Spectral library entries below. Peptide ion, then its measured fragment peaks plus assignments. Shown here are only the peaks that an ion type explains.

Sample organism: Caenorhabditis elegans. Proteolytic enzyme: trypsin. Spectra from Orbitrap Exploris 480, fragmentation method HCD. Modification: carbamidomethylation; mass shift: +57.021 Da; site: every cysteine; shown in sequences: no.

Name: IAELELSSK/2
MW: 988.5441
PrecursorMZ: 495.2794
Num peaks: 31
129.102 10 y1-18
130.086 5 y1-17
147.112 9 y1
157.133 71 a2
173.091 6 int. AE-28
173.127 26 int. LS-28
185.128 63 b2
201.087 9 int. AE
201.122 11 int. LS
215.137 8 int. EL-28
225.122 5 int. EL-18
234.143 10 y2
243.132 9 int. EL
286.173 2 a3
303.165 3 y3-18
314.170 16 b3
321.175 28 y3
330.165 3 int. ELS
354.167 4 int. ELE-18
372.175 6 int. ELE
434.260 21 y4
443.212 6 int. AELE
486.274 6 prec-18^2+
545.293 4 y5-18
556.296 3 b5
563.301 22 y5
676.385 36 y6
787.417 16 y7-18
805.426 84 y7
858.451 4 y8-18
876.462 100 y8
Match probability: 0.99

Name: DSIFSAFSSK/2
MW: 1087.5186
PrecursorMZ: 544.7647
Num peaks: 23
120.080 37 imm(F)
129.102 8 y1-18
147.112 9 y1
175.071 20 a2
185.056 3 b2-18
203.065 24 b2
233.164 10 int. IF-28
234.144 12 y2
235.106 6 int. FS
261.160 4 int. IF
270.144 8 y5^2+
288.131 3 int. FSA-18
298.138 33 b3-18
306.143 4 int. FSA
316.150 10 b3
321.175 22 y3
468.240 13 y4
539.282 16 y5
608.299 4 y6-18
626.309 54 y6
755.368 9 y7-18
773.379 100 y7
886.464 13 y8
Match probability: 0.99